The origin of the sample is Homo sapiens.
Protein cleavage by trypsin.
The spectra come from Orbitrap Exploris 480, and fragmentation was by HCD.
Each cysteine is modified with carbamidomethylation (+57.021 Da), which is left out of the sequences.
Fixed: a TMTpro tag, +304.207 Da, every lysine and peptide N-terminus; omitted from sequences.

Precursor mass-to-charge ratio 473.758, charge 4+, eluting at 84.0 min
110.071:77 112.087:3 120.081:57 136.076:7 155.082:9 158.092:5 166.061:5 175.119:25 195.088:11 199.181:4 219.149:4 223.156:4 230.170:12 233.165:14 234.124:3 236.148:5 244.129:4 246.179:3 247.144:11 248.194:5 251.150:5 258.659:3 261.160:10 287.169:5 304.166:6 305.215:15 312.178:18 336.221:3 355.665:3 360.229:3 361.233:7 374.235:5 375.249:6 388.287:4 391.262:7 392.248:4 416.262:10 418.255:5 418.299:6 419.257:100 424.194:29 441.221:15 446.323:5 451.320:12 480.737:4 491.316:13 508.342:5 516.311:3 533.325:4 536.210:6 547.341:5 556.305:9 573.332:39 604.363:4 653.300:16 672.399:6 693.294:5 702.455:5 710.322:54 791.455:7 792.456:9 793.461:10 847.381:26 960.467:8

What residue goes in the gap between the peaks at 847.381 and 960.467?
A gap of 113.086 fits leucine or isoleucine (L/I), residue mass 113.084.

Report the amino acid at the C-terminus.
Arginine, written R.

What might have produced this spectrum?
NPGVFLIHGPDEHR
Confidence: 0.99

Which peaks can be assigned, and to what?
110.071 is immonium H, 112.087 is immonium R-NH3, 120.081 is immonium F, 155.082 is int(PG), 158.092 is y1-NH3, 175.119 is y1, 195.088 is int(HG), 219.149 is int(VF-CO), 223.156 is int(IH-CO), 233.165 is int(FL-CO), 247.144 is int(VF), 251.150 is int(IH), 261.160 is int(FL), 304.166 is int(GVF), 305.215 is intact tag, 312.178 is y2, 355.665 is y6 2+, 360.229 is int(VFL), 391.262 is a1, 419.257 is b1, 424.194 is y7 2+, 441.221 is y3, 480.737 is y8 2+, 516.311 is b2, 556.305 is b3-NH3, 573.332 is b3, 653.300 is y5, 672.399 is b4, 693.294 is y6-NH3, 710.322 is y6, 847.381 is y7, 960.467 is y8